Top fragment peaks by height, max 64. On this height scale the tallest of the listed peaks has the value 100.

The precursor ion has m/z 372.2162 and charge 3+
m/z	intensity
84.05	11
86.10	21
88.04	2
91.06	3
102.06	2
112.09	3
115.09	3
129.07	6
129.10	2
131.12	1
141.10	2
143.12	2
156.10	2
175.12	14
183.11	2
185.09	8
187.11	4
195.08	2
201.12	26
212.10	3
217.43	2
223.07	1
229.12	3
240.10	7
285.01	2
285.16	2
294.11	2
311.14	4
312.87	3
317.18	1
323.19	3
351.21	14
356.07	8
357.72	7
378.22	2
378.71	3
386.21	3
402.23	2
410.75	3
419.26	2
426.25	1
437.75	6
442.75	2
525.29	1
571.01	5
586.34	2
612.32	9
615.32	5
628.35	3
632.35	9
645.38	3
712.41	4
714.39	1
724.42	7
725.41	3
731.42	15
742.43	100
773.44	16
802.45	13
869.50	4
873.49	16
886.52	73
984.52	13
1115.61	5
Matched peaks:
mz,ion
175.12,y1
645.38,y5
323.19,y5++
773.44,y6
886.52,y7
229.12,b2
628.35,y5-NH3
378.22,y6-H2O++
378.71,y6-NH3++
869.50,y7-NH3
88.04,a1
201.12,a2
84.05,E-H2O immonium
86.10,L/I immonium
102.06,E immonium
112.09,R-NH3 immonium
Possible sequences: {"DIIQGERKR": "high, 95%"}
Elemental formula: C46H83N17O15
Theoretical neutral mass: 1113.6255 Da
Cleavages seen: 4 of 8
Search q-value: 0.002
Source protein: Lysine-specific demethylase 4C (KDM4C, Q9H3R0)
Observed mass: 1113.627 Da

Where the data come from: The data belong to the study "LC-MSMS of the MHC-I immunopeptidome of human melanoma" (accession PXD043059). Origin (species): Homo sapiens. Conditions of this sample: extract: MHC class I immunoprecipitated peptides. The peptides were analyzed without enzymatic digestion. Acquisition instrument: orbitrap.